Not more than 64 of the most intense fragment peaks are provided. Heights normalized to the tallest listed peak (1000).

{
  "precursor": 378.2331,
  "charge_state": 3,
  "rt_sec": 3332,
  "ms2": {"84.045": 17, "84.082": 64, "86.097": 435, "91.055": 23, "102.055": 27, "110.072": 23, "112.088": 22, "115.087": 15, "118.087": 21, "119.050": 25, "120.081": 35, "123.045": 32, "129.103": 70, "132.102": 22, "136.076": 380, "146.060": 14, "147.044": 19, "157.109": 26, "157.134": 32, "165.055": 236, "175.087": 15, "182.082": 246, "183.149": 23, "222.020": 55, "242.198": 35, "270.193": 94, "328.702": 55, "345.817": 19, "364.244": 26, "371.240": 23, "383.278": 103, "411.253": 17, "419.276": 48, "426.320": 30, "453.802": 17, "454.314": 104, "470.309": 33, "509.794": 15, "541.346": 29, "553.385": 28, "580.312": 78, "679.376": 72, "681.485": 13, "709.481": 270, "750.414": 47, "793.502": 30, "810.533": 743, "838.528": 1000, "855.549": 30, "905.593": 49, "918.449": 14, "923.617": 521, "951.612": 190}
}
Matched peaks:
  182.082 y1
  580.312 y4
  679.376 y5
  750.414 y6
  270.193 b2
  383.278 b3
  454.314 b4
  553.385 b5
  709.481 b6
  838.528 b7
  951.612 b8
  411.253 b7-NH3++
  242.198 a2
  426.320 a4
  681.485 a6
  810.533 a7
  923.617 a8
  84.045 E-H2O immonium
  86.097 L/I immonium
  102.055 E immonium
  112.088 R-NH3 immonium
  136.076 Y immonium
Call: RILAVREIY, probability 99%
Chemical formula: C52H89N15O13
Taxon: Homo sapiens
Observed mass: 1131.677 Da

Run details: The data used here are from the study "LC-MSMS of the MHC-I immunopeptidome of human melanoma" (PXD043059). Organism(s): Homo sapiens. Sample details: extract: MHC class I immunoprecipitated peptides. No protease was used to prepare these peptides. Mass spectrometer: orbitrap.